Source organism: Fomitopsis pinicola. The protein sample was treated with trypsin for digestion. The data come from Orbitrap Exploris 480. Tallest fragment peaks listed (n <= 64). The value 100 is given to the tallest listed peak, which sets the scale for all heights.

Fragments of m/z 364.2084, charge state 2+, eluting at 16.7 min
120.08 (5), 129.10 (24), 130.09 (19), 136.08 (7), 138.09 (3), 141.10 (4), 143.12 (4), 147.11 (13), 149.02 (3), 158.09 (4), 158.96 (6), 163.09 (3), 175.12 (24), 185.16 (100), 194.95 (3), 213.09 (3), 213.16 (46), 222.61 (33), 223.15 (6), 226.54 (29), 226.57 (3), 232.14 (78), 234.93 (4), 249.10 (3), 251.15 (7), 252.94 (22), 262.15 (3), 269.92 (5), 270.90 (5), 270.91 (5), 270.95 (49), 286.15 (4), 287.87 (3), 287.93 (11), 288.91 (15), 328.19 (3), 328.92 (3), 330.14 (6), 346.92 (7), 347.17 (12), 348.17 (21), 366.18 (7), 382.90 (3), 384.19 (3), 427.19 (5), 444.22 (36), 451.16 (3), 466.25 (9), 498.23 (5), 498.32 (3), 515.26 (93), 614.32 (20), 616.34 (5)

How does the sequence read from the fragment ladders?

The precursor ion at m/z 364.2084 carries charge 2+, so its neutral mass is 726.402 Da.

y ions, from the C-terminus, starting at water plus a proton (19.018):
y1 175.12: +156.10 = R
y2 232.14: +57.02 = G
y3 347.17: +115.03 = D
y4 444.22: +97.05 = P
y5 515.26: +71.04 = A
y6 614.32: +99.06 = V
The last y ion falls 113.09 short of MH+, which corresponds to L/I

The sequence assigned to this spectrum is LVAPDGR, and its computed mass is 726.402 Da. These steps cannot tell L from I.

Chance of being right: 0.99
Fragment assignments:
* 185.16 = a2
* 515.26 = y5
* 232.14 = y2
* 213.16 = b2
* 444.22 = y4
* 222.61 = y4^2
* 175.12 = y1
* 614.32 = y6
* 347.17 = y3
* 330.14 = y3-NH3
* 498.23 = y5-NH3
* 427.19 = y4-NH3
* 158.09 = y1-NH3
* 213.09 = internal-PD